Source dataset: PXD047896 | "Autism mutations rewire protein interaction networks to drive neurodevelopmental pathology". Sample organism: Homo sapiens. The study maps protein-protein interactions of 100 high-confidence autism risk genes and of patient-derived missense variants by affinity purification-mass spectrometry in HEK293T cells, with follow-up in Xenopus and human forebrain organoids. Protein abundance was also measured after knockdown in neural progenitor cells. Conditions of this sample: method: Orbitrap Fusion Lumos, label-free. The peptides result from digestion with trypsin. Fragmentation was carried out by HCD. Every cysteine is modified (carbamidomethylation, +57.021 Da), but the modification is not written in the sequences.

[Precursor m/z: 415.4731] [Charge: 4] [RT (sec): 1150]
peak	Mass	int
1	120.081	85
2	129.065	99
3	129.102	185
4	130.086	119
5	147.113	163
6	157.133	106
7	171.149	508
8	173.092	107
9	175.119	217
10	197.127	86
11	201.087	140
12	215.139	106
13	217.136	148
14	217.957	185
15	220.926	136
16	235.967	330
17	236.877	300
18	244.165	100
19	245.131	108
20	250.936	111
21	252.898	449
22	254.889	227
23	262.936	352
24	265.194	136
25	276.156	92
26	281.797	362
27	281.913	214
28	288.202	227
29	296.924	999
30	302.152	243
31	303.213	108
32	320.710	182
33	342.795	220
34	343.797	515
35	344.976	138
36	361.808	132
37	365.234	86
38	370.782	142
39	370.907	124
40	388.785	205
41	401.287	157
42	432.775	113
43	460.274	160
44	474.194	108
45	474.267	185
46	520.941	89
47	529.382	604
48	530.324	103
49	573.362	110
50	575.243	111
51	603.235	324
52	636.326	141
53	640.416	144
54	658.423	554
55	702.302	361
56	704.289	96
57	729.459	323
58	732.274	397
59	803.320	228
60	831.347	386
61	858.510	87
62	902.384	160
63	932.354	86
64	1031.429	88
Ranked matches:
- VVDRDSEEAEIIRK (confidence 90%)
Formula: C69H119N21O26 | Theoretical neutral mass: 1657.8635 Da | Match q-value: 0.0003 | Protein match: Poly [ADP-ribose] polymerase 1 (PARP1, P09874) | Taxon: Homo sapiens | Stretches of unproven order: V1-E7
Peak identities: 147.11 is y1+ +K | 303.21 is y2+ +R | 529.38 is y4+ +II | 265.19 is y4++ | 658.42 is y5+ +E | 729.46 is y6+ +A | 365.23 is y6++ | 858.51 is y7+ +E | 129.10 is y1-H2O+ | 130.09 is y1-NH3+ | 640.42 is y5-H2O+ | 320.71 is y5-H2O++ | 171.15 is a2+ | 474.19 is internal DRDS